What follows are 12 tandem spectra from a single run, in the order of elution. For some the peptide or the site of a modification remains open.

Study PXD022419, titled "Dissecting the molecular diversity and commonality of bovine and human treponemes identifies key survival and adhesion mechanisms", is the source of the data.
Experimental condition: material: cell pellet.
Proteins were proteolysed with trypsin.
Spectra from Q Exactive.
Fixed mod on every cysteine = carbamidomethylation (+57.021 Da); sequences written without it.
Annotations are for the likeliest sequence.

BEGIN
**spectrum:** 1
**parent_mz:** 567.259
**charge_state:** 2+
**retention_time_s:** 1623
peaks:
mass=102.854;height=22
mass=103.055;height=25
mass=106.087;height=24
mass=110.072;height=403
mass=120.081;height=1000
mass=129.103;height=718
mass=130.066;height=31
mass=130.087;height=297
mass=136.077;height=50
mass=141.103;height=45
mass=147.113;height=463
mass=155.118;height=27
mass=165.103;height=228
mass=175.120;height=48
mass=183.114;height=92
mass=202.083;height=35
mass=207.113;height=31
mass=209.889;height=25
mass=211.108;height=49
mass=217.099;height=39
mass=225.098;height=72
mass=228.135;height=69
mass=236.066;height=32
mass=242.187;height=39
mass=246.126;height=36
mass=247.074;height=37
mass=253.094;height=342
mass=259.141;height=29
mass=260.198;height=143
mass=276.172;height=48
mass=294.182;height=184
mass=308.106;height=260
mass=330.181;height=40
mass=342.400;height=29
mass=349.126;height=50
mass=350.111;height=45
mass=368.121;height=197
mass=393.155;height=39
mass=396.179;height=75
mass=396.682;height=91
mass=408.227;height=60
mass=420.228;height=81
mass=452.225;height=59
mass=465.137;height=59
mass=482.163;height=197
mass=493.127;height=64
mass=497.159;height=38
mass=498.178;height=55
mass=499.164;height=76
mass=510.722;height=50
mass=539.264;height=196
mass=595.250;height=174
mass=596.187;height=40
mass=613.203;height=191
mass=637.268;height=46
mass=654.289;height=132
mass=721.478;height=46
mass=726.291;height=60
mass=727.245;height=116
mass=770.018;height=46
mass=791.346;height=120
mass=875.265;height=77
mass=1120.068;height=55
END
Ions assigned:
mz,ion
110.07,Imm-H
120.08,Imm-F
129.10,y1-H2O
130.09,y1-NH3
147.11,y1
211.11,b2-NH3
225.10,int. DH-CO
228.14,b2
247.07,int. DM
253.09,int. DH
276.17,y2-H2O
294.18,y2
368.12,int. DHD
396.18,y6^2
408.23,y3
482.16,int. NDHD
498.18,int. HDMN
499.16,int. DHDM
510.72,y8^2
539.26,y4
595.25,b5
637.27,y5-NH3
654.29,y5
726.29,b6
791.35,y6
Peptide: INDHDMNFK 99%
Measured neutral mass: 1132.503 Da

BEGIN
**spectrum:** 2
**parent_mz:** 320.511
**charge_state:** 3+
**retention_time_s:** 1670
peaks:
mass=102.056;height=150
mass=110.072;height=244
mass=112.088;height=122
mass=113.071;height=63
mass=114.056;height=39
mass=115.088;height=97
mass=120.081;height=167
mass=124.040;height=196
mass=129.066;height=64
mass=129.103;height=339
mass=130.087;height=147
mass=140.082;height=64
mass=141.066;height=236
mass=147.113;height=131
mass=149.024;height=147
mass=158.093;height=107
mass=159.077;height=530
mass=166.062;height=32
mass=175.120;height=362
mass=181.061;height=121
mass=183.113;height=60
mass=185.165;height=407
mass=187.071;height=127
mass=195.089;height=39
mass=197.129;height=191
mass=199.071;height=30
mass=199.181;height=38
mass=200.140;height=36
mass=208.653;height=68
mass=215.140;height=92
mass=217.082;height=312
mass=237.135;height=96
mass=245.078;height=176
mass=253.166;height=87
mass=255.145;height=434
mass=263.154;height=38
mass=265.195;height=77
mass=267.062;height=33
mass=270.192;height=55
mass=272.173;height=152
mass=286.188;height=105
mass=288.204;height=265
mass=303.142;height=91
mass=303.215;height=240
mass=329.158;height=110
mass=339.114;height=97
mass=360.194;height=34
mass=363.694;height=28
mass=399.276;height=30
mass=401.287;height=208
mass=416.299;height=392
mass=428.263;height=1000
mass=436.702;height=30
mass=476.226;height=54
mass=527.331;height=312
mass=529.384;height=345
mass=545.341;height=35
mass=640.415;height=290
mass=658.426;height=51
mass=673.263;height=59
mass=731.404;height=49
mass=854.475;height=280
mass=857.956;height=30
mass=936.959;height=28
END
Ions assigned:
mz,ion
102.06,Imm-E
112.09,Imm-R-NH3
129.10,y1-H2O
130.09,y1-NH3
147.11,y1
159.08,a2
187.07,b2
200.14,y3-NH3^2
208.65,y3^2
265.20,y4^2
286.19,y2-NH3
303.22,y2
399.28,y3-NH3
416.30,y3
529.38,y4
640.42,y5-H2O
658.43,y5
Peptide: DADELLRK 99%
Measured neutral mass: 958.511 Da

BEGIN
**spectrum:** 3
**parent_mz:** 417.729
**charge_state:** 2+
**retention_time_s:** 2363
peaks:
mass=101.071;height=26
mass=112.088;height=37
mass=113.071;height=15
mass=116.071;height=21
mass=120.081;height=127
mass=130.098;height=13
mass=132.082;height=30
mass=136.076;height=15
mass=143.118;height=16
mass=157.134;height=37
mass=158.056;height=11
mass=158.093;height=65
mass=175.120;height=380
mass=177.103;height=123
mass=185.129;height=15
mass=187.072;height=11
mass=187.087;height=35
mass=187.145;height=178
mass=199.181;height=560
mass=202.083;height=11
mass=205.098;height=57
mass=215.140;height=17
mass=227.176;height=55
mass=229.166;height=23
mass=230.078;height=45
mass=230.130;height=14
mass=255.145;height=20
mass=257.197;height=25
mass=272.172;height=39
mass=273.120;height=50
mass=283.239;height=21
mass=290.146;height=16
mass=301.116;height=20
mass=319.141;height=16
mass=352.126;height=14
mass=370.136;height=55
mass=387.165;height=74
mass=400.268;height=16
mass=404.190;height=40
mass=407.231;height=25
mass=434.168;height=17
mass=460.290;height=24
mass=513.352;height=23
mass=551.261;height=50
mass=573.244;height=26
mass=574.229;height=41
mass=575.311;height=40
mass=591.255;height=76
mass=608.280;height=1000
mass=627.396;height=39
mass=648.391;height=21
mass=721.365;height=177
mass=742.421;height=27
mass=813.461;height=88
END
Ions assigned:
mz,ion
112.09,Imm-R-NH3
120.08,Imm-F
158.09,y1-NH3
175.12,y1
177.10,int. GF-CO
199.18,a2
202.08,int. ND-CO
205.10,int. GF
227.18,b2
230.08,int. ND
273.12,y2-NH3
290.15,y2
319.14,int. GFN
387.17,y3-NH3
404.19,y3
434.17,int. GFND
551.26,y4
591.26,y5-NH3
608.28,y5
721.37,y6
Peptide: LIGFNDR 99%
Measured neutral mass: 833.443 Da
Probable second peptide in the scan: TIIIADNLKPR, charge 3, m/z 418.59; its peaks: b2 215.14, y2 272.17, y3 400.27, y4 513.35, y5 627.40, y6 742.42, y7 813.46

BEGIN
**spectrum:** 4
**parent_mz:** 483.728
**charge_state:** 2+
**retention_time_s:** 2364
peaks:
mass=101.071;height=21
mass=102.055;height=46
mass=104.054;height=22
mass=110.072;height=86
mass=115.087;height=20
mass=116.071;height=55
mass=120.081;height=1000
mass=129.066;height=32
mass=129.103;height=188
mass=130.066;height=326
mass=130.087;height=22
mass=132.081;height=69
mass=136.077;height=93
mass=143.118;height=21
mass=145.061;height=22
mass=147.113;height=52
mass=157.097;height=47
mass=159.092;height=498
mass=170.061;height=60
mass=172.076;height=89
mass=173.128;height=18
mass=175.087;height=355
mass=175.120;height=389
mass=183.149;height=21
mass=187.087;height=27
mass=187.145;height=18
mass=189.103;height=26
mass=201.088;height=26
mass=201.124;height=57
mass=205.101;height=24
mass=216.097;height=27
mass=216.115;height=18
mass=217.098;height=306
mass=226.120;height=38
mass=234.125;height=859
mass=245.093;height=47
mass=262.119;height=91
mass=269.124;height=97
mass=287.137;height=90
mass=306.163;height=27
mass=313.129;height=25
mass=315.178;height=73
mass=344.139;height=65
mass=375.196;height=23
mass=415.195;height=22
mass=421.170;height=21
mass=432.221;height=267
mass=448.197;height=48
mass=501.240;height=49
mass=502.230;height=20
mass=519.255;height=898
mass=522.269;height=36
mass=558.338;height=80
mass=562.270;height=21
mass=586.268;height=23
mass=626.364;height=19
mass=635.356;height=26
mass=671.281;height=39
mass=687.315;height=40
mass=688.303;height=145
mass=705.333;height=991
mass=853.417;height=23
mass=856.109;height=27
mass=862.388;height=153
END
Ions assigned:
mz,ion
101.07,int. GA-CO
102.06,Imm-E
120.08,Imm-F
129.07,int. GA
145.06,int. SG
159.09,Imm-W
175.12,y1
201.09,int. AE
216.10,int. SGA
234.13,a2
245.09,b2-NH3
262.12,b2
287.14,y2-NH3
375.20,y3
415.20,y4-NH3
432.22,y4
448.20,b3
501.24,y5-H2O
502.23,y5-NH3
519.26,y5
687.32,y6-H2O
688.30,y6-NH3
705.33,y6
Peptide: NFWSGAER 99%
Measured neutral mass: 965.441 Da

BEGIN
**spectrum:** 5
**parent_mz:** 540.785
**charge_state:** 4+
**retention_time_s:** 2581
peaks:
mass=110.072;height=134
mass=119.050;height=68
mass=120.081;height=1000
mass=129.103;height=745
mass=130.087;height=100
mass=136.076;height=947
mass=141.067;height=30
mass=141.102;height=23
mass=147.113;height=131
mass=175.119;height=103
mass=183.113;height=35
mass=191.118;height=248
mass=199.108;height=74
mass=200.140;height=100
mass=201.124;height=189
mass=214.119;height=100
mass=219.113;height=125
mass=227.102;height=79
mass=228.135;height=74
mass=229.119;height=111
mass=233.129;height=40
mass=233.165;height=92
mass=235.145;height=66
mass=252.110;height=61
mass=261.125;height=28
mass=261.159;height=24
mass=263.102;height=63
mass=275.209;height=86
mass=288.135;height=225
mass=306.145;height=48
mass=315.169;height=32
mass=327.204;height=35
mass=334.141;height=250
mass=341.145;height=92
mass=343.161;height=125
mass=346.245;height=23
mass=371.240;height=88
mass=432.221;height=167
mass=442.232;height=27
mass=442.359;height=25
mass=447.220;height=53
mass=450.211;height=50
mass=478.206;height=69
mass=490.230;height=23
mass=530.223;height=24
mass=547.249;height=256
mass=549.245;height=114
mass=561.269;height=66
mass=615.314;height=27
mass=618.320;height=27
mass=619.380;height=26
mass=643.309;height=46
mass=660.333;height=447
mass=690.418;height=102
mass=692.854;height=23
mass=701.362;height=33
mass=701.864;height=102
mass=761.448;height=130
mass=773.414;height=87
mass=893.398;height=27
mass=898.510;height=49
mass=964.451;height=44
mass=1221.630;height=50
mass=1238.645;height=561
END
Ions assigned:
mz,ion
110.07,Imm-H
120.08,Imm-F
129.10,y1-H2O
130.09,y1-NH3
136.08,Imm-Y
147.11,y1
191.12,a2
199.11,int. PE-CO
200.14,int. AK
201.12,int. DL-CO
214.12,int. NV
219.11,b2
227.10,int. PE
228.14,int. LN
229.12,int. DL
233.13,int. YP-CO
252.11,int. NH
261.13,int. YP
263.10,int. FD
275.21,y2
306.15,a3
327.20,int. LNV
334.14,b3
341.15,int. PEN
343.16,int. DLN
346.25,y3
442.23,int. DLNV
447.22,b4
478.21,int. PENH
490.23,int. FDLN
549.25,int. PENHA
561.27,b5
619.38,y6
643.31,b6-NH3
660.33,b6
690.42,y7
692.85,y13-NH3^2
701.36,y13^2
761.45,y8
898.51,y9
1221.63,y12-NH3
1238.65,y12
Peptide: AFDLNVVYPENHAATTAAKK 99%
Measured neutral mass: 2159.111 Da

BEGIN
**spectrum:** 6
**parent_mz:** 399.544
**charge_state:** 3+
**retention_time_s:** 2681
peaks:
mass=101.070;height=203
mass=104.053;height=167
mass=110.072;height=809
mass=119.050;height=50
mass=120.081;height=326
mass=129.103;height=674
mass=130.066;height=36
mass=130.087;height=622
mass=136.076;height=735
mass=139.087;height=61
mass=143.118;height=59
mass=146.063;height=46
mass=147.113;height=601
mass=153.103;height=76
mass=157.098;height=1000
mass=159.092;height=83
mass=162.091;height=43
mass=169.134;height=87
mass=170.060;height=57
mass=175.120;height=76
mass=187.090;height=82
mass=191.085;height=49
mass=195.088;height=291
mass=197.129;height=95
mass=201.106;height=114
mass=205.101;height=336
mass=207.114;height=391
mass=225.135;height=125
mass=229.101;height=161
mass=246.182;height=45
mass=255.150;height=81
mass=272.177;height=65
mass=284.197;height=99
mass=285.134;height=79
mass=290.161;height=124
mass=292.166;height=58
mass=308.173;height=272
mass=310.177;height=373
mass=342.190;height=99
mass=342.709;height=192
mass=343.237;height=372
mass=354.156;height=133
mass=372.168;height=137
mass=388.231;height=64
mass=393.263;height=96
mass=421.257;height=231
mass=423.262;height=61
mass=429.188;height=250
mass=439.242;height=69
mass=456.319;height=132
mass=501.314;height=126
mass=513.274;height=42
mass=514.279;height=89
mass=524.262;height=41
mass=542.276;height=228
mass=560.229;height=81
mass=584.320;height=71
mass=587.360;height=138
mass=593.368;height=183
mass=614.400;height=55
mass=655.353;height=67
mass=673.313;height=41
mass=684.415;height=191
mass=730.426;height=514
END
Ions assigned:
mz,ion
104.05,Imm-M
110.07,Imm-H
120.08,Imm-F
129.10,y1-H2O
130.09,y1-NH3
136.08,Imm-Y
147.11,y1
205.10,a2
284.20,int. GLI
292.17,y2-H2O
308.17,int. HGL
310.18,y2
354.16,int. SFH-H2O
372.17,int. SFH
421.26,int. HGLI
423.26,y3
429.19,int. SFHG
593.37,y5
730.43,y6
Peptide: TMSFHGLIYK 99%
Measured neutral mass: 1195.610 Da
Probable second peptide in the scan: IPMLPVK, charge 2, m/z 399.25; its peaks: y2 246.18, y3 343.24, y4 456.32, y5 587.36, y6 684.42

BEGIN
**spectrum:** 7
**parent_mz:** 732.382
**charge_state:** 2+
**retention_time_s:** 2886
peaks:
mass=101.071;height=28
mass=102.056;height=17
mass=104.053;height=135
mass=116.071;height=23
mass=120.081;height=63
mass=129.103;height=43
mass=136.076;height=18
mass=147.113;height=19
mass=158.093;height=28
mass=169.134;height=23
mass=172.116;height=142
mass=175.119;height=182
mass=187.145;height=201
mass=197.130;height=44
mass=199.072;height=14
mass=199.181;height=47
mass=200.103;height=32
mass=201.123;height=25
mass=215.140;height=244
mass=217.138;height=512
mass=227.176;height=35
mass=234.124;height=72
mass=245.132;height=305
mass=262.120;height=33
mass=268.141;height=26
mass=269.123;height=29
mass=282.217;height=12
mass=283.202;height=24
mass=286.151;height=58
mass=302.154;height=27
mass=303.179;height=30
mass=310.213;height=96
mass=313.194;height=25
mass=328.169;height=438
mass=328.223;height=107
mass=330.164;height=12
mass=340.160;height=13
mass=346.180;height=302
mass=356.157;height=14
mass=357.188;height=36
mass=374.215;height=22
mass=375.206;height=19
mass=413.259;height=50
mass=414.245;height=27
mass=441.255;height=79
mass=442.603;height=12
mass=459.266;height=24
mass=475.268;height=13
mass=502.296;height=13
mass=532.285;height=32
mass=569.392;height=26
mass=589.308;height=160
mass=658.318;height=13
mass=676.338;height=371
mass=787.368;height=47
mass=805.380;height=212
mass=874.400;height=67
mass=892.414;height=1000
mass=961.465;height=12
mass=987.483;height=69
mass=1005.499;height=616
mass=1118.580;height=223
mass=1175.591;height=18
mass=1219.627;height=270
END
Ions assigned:
mz,ion
101.07,Imm-Q
102.06,Imm-E
104.05,Imm-M
158.09,y1-NH3
175.12,y1
187.15,int. LT-CO
197.13,int. LT-H2O
199.18,int. LL-CO
200.10,int. AQ
201.12,int. LS
215.14,int. LT
217.14,a2
227.18,int. LL
245.13,b2
286.15,y2-NH3
303.18,y2
310.21,int. LTL-H2O
328.17,b3-H2O
328.22,int. LTL
330.16,y7-NH3^2
346.18,b3
357.19,y3-NH3
374.22,y3
441.26,b4-H2O
459.27,b4
475.27,y4
532.29,y5
589.31,y6
676.34,y7
787.37,y8-H2O
805.38,y8
874.40,y9-H2O
892.41,y9
987.48,y10-H2O
1005.50,y10
1118.58,y11
1219.63,y12
Peptide: MLTLLSESGGTAQR 99%
Measured neutral mass: 1462.749 Da

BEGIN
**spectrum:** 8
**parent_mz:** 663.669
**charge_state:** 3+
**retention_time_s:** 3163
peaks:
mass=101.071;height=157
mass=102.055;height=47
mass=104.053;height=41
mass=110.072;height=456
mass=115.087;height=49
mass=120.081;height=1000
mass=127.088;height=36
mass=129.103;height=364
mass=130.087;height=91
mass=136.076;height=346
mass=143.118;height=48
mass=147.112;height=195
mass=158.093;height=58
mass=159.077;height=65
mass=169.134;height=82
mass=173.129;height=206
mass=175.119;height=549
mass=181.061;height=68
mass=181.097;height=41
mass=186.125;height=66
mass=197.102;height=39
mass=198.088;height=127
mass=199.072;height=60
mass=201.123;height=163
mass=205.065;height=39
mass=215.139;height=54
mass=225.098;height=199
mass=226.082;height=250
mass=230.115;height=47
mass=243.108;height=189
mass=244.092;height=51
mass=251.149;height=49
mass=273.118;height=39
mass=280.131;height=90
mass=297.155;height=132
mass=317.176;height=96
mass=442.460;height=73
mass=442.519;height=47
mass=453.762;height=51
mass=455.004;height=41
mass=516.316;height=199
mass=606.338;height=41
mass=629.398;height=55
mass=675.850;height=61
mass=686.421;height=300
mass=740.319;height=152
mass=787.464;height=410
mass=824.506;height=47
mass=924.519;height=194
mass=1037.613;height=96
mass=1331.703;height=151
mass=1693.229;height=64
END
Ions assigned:
mz,ion
101.07,a1
104.05,Imm-M
110.07,Imm-H
120.08,Imm-F
158.09,y1-NH3
159.08,int. TG
175.12,y1
205.07,int. GM(ox)
225.10,b2-H2O
226.08,b2-NH3
243.11,b2
251.15,int. LH
273.12,y2-NH3
453.76,y8-H2O^2
516.32,y4
629.40,y5
686.42,y6
787.46,y7
924.52,y8
1037.61,y9
Peptide: QNVFSGM(ox)GDLHTGIILDR 90%
Measured neutral mass: 1987.985 Da

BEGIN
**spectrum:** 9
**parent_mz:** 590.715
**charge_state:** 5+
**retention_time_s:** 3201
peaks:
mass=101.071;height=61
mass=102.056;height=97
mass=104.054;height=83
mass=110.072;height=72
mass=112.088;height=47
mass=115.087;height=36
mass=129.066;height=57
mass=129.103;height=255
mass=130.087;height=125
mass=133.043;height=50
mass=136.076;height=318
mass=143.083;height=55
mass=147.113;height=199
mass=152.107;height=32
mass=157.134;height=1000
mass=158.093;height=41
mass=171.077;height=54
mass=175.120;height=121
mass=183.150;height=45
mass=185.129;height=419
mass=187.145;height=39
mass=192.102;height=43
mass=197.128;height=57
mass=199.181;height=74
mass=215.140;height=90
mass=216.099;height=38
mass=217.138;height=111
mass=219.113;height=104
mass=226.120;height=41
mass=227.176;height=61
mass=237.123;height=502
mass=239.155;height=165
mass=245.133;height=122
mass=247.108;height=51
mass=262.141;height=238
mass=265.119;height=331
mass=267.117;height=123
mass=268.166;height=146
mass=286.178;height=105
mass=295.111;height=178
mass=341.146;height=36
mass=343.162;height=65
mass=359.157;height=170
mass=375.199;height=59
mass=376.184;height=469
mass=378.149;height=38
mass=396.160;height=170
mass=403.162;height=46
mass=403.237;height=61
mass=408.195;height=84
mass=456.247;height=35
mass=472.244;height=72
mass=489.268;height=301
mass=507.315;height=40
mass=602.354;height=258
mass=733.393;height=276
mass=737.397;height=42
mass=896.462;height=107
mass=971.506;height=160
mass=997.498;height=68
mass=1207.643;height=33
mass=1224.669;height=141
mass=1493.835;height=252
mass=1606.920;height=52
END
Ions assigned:
mz,ion
102.06,Imm-E
110.07,Imm-H
112.09,Imm-R-NH3
133.04,Imm-C(cam)
158.09,y1-NH3
175.12,y1
216.10,b2
737.40,y7
971.51,y9
1207.64,y11-NH3
1224.67,y11
1493.84,y14
1606.92,y15
Peptide: NTEEIRPITCEIGVLPRPHGSAVFTR 90%
Measured neutral mass: 2948.539 Da
Probable second peptide in the scan: ALTYMLLNDK, charge 2, m/z 591.32; its peaks: y1 147.11, b2 185.13, y2 262.14, b3 286.18, y3 376.18, y4 489.27, y5 602.35, y6 733.39, y7 896.46

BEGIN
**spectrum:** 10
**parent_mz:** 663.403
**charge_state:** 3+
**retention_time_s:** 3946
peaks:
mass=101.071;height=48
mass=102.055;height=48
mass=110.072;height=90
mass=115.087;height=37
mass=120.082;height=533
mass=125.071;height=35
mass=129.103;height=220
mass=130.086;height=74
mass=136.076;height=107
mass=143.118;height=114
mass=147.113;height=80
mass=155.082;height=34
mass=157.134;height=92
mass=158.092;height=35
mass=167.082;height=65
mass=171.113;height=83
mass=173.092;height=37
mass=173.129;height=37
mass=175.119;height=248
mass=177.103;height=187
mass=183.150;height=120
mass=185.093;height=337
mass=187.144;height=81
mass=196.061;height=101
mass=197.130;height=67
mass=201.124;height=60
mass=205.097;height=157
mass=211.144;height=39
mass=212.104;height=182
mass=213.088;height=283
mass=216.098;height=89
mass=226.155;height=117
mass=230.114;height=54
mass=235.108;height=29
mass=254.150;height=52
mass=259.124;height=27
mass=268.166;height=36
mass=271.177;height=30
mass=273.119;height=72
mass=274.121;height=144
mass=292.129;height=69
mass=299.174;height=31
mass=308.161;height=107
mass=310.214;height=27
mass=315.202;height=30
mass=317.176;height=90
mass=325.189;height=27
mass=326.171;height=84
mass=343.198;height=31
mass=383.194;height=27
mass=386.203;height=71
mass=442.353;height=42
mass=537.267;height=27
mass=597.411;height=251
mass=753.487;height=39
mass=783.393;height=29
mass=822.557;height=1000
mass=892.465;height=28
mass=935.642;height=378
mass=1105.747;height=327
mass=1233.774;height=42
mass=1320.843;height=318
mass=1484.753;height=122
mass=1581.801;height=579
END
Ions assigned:
mz,ion
101.07,Imm-Q
143.12,int. LG-CO
155.08,int. TA-H2O
158.09,y1-NH3
171.11,int. LG
173.09,int. TA
173.13,int. IS-CO
175.12,y1
183.15,int. PL-CO
185.09,a2
197.13,int. PV
201.12,int. IS
211.14,int. PL
212.10,int. GTA-H2O
213.09,b2
216.10,int. SQ
226.16,int. PK
230.11,int. GTA
268.17,int. PLG
271.18,y2-NH3
273.12,int. SQG
299.17,int. QGI
308.16,b3-H2O
310.21,int. PVI
326.17,b3
343.20,int. LGTA
383.19,b4
386.20,int. ISQG
537.27,b6-H2O
597.41,y5
822.56,y7
935.64,y8
1105.75,y10
1320.84,y12
Peptide: DPLGTAISQGILPKPVIIR 99%
Measured neutral mass: 1987.187 Da

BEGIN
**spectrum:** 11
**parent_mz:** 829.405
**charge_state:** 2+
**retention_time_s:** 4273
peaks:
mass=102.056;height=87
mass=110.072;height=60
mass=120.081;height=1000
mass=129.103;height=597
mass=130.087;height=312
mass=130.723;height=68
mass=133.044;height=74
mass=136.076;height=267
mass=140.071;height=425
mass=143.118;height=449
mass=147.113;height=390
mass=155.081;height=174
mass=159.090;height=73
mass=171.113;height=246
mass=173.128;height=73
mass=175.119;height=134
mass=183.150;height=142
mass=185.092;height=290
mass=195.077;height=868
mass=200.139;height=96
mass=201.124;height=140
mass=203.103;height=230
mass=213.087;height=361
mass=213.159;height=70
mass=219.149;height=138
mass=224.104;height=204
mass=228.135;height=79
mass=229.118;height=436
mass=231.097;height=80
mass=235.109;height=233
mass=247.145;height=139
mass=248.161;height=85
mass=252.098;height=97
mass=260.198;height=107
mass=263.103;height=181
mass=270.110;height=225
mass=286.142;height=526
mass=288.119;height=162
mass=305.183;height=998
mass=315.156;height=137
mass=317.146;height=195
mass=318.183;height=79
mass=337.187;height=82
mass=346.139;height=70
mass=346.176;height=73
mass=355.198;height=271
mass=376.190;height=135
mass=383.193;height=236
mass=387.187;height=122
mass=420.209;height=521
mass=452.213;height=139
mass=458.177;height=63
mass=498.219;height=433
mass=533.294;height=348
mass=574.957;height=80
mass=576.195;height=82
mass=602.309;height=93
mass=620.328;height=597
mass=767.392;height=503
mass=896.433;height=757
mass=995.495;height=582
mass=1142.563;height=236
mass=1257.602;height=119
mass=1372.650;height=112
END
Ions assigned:
mz,ion
102.06,a1
120.08,Imm-F
129.10,y1-H2O
130.09,y1-NH3
143.12,int. GL-CO
147.11,y1
171.11,int. GL
173.13,int. SL-CO
201.12,int. SL
203.10,a2
213.09,b2-H2O
219.15,int. FV-CO
229.12,int. LD
231.10,b2
235.11,int. FS
247.15,int. FV
248.16,y2
263.10,int. DF
270.11,b3-H2O
286.14,int. GLD
288.12,b3
305.18,y3
376.19,int. LDF
383.19,b4-H2O
387.19,int. TGLD
420.21,y4
498.22,b5-H2O
533.29,y5
602.31,y6-H2O
620.33,y6
767.39,y7
896.43,y8
995.50,y9
1142.56,y10
1257.60,y11
Peptide: ETGLDFVEFSLDGTK 99%
Measured neutral mass: 1656.795 Da

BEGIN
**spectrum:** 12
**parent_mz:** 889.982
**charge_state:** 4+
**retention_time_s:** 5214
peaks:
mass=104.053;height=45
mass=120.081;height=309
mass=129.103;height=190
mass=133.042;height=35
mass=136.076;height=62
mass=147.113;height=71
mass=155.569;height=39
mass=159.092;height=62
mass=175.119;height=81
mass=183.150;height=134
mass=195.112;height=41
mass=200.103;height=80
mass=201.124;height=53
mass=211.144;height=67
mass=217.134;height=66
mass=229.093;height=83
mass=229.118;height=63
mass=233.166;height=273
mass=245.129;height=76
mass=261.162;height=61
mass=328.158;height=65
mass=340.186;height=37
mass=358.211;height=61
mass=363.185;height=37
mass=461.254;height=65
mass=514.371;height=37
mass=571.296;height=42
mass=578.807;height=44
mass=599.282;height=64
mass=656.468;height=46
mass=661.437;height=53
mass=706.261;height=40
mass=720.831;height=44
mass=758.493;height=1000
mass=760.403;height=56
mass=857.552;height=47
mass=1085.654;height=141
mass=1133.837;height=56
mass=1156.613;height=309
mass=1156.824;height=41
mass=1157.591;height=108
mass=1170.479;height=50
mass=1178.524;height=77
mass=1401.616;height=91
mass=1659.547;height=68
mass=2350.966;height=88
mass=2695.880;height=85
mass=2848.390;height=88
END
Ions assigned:
mz,ion
104.05,Imm-M
120.08,Imm-F
133.04,Imm-C(cam)
175.12,y1
200.10,int. GAA
340.19,int. EPL
358.21,int. PFI
514.37,y4
599.28,int. PLCVE
661.44,y5
758.49,y6
857.55,y7
1085.65,y9
Peptide: IIKEFEPLCVEMEGAAIAQTAAVNNVPFIILR 60%
Measured neutral mass: 3555.899 Da